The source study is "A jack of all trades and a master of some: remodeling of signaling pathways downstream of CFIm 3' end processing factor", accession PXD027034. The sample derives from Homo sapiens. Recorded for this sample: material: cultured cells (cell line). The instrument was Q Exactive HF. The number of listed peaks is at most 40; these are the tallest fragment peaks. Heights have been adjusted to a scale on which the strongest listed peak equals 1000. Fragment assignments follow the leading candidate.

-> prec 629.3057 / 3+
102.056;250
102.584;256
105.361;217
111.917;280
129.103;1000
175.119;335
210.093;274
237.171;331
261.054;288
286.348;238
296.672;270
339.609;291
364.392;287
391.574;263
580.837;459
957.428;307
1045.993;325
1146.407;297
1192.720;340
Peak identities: -
Candidates, best first: no peptide assigned